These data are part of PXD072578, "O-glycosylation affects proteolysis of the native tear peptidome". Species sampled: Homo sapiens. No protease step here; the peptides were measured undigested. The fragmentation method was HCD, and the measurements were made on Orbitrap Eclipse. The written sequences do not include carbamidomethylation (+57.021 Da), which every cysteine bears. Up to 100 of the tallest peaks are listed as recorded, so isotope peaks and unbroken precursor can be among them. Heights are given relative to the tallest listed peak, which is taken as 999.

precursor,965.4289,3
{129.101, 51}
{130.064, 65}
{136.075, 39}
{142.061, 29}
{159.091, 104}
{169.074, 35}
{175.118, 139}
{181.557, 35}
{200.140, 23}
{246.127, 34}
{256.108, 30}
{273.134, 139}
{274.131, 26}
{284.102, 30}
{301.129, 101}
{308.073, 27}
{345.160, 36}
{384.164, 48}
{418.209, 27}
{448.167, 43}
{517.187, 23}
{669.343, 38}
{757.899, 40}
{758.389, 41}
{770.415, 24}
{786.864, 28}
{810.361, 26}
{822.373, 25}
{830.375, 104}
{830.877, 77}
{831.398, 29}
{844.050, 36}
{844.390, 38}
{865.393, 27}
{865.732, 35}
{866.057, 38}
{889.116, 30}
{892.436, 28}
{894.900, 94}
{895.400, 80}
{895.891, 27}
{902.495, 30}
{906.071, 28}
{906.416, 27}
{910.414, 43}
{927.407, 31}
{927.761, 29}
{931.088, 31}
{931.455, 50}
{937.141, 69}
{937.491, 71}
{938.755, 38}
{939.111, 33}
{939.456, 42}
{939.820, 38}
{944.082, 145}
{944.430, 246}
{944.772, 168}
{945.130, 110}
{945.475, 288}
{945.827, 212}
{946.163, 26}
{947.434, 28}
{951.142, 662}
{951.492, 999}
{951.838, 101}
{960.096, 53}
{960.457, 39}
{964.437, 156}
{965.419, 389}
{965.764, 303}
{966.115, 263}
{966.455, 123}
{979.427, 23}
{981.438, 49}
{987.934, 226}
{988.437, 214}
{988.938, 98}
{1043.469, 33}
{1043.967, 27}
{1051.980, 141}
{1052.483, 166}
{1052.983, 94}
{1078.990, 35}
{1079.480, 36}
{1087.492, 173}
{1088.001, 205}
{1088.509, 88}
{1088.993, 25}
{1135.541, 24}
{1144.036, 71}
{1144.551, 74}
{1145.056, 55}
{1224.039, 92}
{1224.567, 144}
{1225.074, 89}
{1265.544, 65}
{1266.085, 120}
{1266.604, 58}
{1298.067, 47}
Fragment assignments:
175.118: y1
418.209: y4
910.414: y8
981.438: y9
786.864: y14 2+
830.375: y15 2+
894.900: y16 2+
987.934: y17 2+
1051.980: y18 2+
1087.492: y19 2+
1144.036: y20 2+
1224.039: y21 2+
865.393: y22 3+
301.129: b2
448.167: b3
1043.469: b17 2+
979.427: y17-NH3 2+
1078.990: y19-NH3 2+
1135.541: y20-NH3 2+
284.102: b2-NH3
384.164: b3-CH4SO
1265.544: b21-H2O 2+
273.134: a2
345.160: CLA internal
136.075: Imm-Y
159.091: Imm-W
830.877: y15 2+ isotope
865.732: y22 3+ isotope
895.400: y16 2+ isotope
988.437: y17 2+ isotope
988.938: y17 2+ 2nd isotope
1043.967: b17 2+ isotope
1052.483: y18 2+ isotope
1052.983: y18 2+ 2nd isotope
1088.001: y19 2+ isotope
1088.509: y19 2+ 2nd isotope
Sequence: NWM[+15.9949]CLAKWESGYNTRATNYNAGDR [0.99]
Mods: oxidation on M3 | Theoretical neutral mass: 2893.2660 Da | Intensity explained: 32% | Bond coverage: 14 of 23 | From protein: Lysozyme C (LYZ, P61626) | Position in protein: 45-68 | Taxon: Homo sapiens | Precursor neutral mass: 2893.265 Da | Stretches of unproven order: N1-W2, G11-R15, N18-N20, A21-D23